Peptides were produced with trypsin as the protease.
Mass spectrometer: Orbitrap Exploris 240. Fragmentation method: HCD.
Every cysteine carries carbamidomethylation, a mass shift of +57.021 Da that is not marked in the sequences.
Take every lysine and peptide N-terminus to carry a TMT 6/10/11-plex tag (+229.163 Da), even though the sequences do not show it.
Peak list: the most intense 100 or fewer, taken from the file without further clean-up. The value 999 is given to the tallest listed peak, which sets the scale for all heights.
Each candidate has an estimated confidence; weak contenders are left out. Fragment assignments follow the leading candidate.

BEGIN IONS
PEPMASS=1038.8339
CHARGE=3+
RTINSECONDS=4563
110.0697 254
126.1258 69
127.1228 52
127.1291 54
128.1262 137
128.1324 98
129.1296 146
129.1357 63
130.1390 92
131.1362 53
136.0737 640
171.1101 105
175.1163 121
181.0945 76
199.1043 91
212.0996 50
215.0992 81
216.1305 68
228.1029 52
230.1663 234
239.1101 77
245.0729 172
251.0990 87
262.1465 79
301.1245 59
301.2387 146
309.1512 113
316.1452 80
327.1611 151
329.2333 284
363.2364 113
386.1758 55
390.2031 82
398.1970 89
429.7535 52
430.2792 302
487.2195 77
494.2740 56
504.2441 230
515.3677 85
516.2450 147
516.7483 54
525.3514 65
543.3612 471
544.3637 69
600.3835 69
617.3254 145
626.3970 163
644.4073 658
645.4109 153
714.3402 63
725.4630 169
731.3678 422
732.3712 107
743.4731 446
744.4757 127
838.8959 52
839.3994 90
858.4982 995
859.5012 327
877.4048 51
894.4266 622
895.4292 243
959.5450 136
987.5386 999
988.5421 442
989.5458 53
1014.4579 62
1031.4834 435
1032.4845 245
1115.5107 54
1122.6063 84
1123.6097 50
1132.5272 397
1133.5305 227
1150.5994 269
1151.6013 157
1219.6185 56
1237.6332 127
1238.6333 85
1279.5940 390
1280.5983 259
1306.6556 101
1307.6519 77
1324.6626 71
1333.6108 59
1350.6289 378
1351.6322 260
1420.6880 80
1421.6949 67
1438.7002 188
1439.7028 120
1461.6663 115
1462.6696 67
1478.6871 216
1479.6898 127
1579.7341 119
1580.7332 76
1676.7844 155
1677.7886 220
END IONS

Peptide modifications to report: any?
No, nothing to report.

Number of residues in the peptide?
Residues: 25.

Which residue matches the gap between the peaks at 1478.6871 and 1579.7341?
It works out to 101.0470, which fits threonine (T) (residue mass 101.0477).

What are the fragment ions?
110.07  immonium H
126.13  reporter
127.12  reporter
127.13  reporter
128.13  reporter
128.13  reporter
129.13  reporter
129.14  reporter
130.14  reporter
131.14  reporter
136.07  immonium Y
171.11  int(PT-CO)
175.12  y1
181.09  int(PT-H2O)
199.10  int(PT)
212.10  int(NP)
215.10  int(VD)
230.17  tag ion
239.11  int(TH)
245.07  int(DE)
251.10  int(YS)
262.15  y2
301.12  int(HY)
301.24  a1
309.15  int(PTQ-H2O)
316.15  int(TVD)
327.16  int(PTQ)
329.23  b1
386.18  int(FTH)
390.20  y3
398.20  int(PTQA)
430.28  b2
487.22  y4-NH3
504.24  y4
515.37  a3
516.25  y8²⁺
516.75  y8²⁺ M+1
525.35  b3-H2O
543.36  b3
544.36  b3 M+1
617.33  y5
626.40  b4-H2O
644.41  b4
645.41  b4 M+1
714.34  y6-NH3
725.46  b5-H2O
731.37  y6
732.37  y6 M+1
743.47  b5
744.48  b5 M+1
838.90  y14²⁺
839.40  y14²⁺ M+1
858.50  b6
859.50  b6 M+1
877.40  y7-NH3
894.43  y7
895.43  y7 M+1
959.55  a7
987.54  b7
988.54  b7 M+1
989.55  b7 M+2
1014.46  y8-NH3
1031.48  y8
1032.48  y8 M+1
1115.51  y9-NH3
1122.61  a8
1123.61  a8 M+1
1132.53  y9
1133.53  y9 M+1
1150.60  b8
1151.60  b8 M+1
1219.62  b9-H2O
1237.63  b9
1238.63  b9 M+1
1279.59  y10
1280.60  y10 M+1
1306.66  b10-H2O
1307.65  b10-H2O M+1
1324.66  b10
1333.61  y11-NH3
1350.63  y11
1351.63  y11 M+1
1420.69  b11-H2O
1421.69  b11-H2O M+1
1438.70  b11
1439.70  b11 M+1
1461.67  y12-NH3
1462.67  y12-NH3 M+1
1478.69  y12
1479.69  y12 M+1
1579.73  y13
1580.73  y13 M+1
1676.78  y14
1677.79  y14 M+1

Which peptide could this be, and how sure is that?
- VTITVDEYSSNPTQAFTHYNINQSR - very high, 99%

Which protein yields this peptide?
Metallophosphoesterase MPPED2 (Mpped2, Q9CZJ0), residues 11 to 35.